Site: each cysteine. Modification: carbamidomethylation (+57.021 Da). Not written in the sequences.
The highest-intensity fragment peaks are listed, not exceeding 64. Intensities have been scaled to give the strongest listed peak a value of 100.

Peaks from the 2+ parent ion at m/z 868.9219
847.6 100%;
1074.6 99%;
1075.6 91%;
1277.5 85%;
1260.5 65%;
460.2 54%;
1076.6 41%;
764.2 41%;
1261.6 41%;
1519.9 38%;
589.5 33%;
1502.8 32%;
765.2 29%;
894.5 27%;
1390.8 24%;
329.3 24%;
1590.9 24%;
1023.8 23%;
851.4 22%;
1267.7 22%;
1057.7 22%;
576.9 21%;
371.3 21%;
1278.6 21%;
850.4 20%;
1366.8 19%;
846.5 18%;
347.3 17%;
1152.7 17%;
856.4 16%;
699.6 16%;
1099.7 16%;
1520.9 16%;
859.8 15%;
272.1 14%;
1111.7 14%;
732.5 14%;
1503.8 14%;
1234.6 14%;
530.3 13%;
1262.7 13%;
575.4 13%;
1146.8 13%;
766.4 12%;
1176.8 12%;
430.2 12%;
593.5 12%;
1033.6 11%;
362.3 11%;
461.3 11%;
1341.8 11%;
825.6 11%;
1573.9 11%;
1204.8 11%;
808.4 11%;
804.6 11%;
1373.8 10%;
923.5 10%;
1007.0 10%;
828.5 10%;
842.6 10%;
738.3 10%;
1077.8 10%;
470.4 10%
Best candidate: (+43.01)-VEVVDEERYDIEAK
Probability correct: 0.85
Modifications: carbamylation on the N-terminus; Bonds covered: 12 of 13; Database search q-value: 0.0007; Species: Mus musculus; Measured neutral mass: 1735.829 Da; Residues whose order the peaks leave open: V1-E2
What each peak is:
272.1,b2
329.3,y3-H2O
347.3,y3
371.3,b3
460.2,y4
461.3,y4 isotope
470.4,b4
575.4,y5
576.9,y9++
738.3,y6
894.5,y7
1023.8,y8
1152.7,y9
1267.7,y10
1277.5,b10
1278.6,b10 isotope
1366.8,y11
1373.8,b11-NH3
1390.8,b11
1502.8,b12-NH3
1503.8,b12-NH3 isotope
1519.9,b12
1520.9,b12 isotope
1573.9,b13-NH3
1590.9,b13

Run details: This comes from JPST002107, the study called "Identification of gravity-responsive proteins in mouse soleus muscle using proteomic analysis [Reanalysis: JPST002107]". Sample: Mus musculus. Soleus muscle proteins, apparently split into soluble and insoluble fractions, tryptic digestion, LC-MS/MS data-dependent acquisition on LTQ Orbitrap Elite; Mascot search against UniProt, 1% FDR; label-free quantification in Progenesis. Digested with trypsin. Measured on LTQ Orbitrap Elite (CID). Low-resolution MS/MS; allow 0.5 m/z on fragment masses.